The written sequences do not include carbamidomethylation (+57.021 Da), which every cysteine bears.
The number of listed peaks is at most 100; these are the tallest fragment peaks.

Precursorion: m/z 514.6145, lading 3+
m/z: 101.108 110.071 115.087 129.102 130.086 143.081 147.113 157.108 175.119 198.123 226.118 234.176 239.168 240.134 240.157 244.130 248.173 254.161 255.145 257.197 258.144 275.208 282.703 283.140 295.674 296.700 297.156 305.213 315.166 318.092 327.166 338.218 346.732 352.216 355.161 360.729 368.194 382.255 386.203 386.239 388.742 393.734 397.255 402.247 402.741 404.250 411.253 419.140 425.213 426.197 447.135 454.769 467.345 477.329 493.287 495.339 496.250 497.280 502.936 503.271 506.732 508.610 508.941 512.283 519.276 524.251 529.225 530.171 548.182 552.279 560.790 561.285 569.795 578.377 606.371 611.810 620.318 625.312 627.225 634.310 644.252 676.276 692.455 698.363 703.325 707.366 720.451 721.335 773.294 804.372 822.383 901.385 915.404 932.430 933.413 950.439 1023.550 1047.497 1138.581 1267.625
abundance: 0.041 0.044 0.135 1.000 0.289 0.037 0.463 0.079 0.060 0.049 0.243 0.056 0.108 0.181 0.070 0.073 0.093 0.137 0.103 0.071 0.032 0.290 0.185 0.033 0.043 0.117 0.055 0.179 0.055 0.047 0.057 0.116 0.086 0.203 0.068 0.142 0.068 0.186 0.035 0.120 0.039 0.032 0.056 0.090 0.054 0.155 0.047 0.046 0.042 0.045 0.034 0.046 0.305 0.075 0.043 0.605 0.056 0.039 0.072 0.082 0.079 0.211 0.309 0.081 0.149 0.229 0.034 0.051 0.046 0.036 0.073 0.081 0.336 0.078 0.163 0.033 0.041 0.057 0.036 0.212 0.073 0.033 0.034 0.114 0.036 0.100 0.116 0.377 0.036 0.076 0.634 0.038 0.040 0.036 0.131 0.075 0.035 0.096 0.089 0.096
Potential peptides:
#1 RPKLPQTSDDEKK 0.99
Mods: none; Molecular formula: C65H112N20O23; Calculated mass: 1540.8209 Da; Cleavages seen: 11 of 12; Protein's organism: Homo sapiens; Measured neutral mass: 1540.822 Da
What each peak is:
ion	m/z
imm. K	101.108
y1-H2O	129.102
y1-NH3	130.086
y1	147.113
internal PQ-CO	198.123
internal PQ	226.118
b4-H2O^2	239.168
internal EK-H2O	240.134
b4^2	248.173
b2	254.161
y2-H2O	257.197
internal EK	258.144
y2	275.208
b5^2	296.700
internal SDD	318.092
internal PQT	327.166
b6-NH3^2	352.216
b6^2	360.729
b3	382.255
y3-H2O	386.239
b7-H2O^2	402.247
b7-NH3^2	402.741
y3	404.250
b7^2	411.253
internal TSDD	419.140
internal SDDE	447.135
b8^2	454.769
a4	467.345
b4-H2O	477.329
b4	495.339
p-H2O^3	508.610
p-NH3^3	508.941
b9^2	512.283
y4	519.276
y9^2	524.251
internal PQTSD	529.225
b10-H2O^2	560.790
b10-NH3^2	561.285
b10^2	569.795
b11-H2O^2	625.312
internal PQTSDD	644.252
a6	692.455
b12^2	698.363
y6-H2O	703.325
b6	720.451
y6	721.335
y7-H2O	804.372
y7	822.383
y8-H2O	932.430
y8-NH3	933.413
y8	950.439
b9	1023.550
y9	1047.497
b10	1138.581
b11	1267.625

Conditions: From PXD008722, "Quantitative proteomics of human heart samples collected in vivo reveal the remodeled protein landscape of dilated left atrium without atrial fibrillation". This sample is of Homo sapiens origin. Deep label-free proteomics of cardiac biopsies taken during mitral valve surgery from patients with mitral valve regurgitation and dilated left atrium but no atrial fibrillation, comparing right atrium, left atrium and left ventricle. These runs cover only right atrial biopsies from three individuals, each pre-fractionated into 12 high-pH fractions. Recorded for this sample: material: right atrium biopsy; clinical group: mitral valve regurgitation; fraction: 7. Protease: trypsin. Run on Q Exactive, fragmented with HCD.